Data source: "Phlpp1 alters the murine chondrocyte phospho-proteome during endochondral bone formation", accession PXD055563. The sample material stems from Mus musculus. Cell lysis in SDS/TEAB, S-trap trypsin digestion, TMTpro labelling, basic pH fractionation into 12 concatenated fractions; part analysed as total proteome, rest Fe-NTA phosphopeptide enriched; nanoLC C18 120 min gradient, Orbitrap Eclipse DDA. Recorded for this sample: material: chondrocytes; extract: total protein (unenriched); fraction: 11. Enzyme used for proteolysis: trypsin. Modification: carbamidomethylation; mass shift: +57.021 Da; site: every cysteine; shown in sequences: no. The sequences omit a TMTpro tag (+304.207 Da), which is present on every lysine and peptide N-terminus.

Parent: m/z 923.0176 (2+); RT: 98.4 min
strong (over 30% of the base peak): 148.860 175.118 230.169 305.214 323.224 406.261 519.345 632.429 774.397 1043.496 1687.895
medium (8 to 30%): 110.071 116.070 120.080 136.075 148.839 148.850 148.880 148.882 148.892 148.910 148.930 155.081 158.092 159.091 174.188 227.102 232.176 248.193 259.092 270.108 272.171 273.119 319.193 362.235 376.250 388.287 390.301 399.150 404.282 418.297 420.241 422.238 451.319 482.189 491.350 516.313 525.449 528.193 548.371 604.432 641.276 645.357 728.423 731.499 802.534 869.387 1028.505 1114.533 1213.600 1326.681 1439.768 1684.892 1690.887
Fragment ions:
- 175.118: y1
- 516.313: y4
- 645.357: y5
- 774.397: y6
- 1043.496: y9
- 1114.533: y10
- 1213.600: y11
- 1326.681: y12
- 1439.768: y13
- 406.261: b1
- 519.345: b2
- 632.429: b3
- 731.499: b4
- 802.534: b5
- 158.092: y1-NH3
- 273.119: y2-NH3
- 491.350: a2
- 604.432: a3
- 155.081: int. PG
- 259.092: int. EE
- 270.108: int. PGD
- 399.150: int. PGDE
- 528.193: int. PGDEE
- 641.276: int. PGDEEL
- 305.214: cleaved tag
Peptide: TLLVAPGDEELLDR (firm)
Modifications: only the fixed ones
Molecular formula: C75[13C]7H138N18[15N]2O27
Monoisotopic mass: 1844.0216 Da
Error: -0.5 ppm
Protein match: RNA polymerase II-associated protein 1 (Rpap1, Q80TE0)
Location: 484-497
Species: Mus musculus